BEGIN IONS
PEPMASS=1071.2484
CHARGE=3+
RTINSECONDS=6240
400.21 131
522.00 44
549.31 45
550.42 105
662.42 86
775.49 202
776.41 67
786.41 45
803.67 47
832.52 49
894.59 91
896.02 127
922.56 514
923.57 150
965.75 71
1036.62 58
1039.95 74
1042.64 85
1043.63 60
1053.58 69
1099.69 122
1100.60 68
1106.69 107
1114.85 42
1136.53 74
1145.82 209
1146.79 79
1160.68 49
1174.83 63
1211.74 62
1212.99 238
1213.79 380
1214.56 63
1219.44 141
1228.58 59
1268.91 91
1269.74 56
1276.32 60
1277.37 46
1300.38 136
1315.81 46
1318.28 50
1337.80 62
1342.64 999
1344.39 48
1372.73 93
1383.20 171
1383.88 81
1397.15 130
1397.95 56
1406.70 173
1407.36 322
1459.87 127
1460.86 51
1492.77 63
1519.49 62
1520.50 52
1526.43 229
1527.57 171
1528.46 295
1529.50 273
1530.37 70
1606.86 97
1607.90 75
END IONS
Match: [TMTpro]-DELLFPSWEALFSGSEGPLK[TMTpro]PGAR (confident)
Monoisotopic mass: 3210.7210 Da; Error: +0.7 ppm; Share of listed intensity explained: 43%; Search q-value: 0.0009; From protein: Collagen alpha-1(XVIII) chain (COL18A1, P39060); Location: 1647-1670; Species: Homo sapiens; Residues whose order the peaks leave open: P6-S7, W8-E9, S15-E16, P18-L19, P21-A23
Ion assignments: 400.21 y4+; 832.52 y5+; 1042.64 y7+; 522.00 y7++; 1099.69 y8+; 550.42 y8++; 1315.81 y10+; 1372.73 y11+; 1459.87 y12+; 1606.86 y13+; 896.02 y15++; 1053.58 y17++; 1145.82 y19++; 1219.44 y20++; 1397.15 y23++; 549.31 b2+; 662.42 b3+; 775.49 b4+; 922.56 b5+; 1106.69 b7+; 1492.77 b10+; 1406.70 b20++; 1519.49 b23++; 1211.74 y9-NH3+; 894.59 a5+; 776.41 b4+ iso1; 923.57 b5+ iso1; 1043.63 y7+ iso1; 1100.60 y8+ iso1; 1460.86 y12+ iso1; 1607.90 y13+ iso1

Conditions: Organism of origin: Homo sapiens. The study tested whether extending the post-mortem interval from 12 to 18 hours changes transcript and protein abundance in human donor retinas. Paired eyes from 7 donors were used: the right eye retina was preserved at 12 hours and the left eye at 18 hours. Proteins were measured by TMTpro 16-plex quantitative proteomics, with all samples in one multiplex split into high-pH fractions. Sample details: material: retina (macular punch inferior to fovea); mixed in multiplex: post-mortem interval 12 h and 18 h, 7 donors; fraction: high pH fraction 33% acetonitrile. Cleavage enzyme: trypsin. The measurements used Orbitrap Eclipse as the mass spectrometer and CID for fragmentation. The fragment scans are low resolution (about ±0.5 m/z).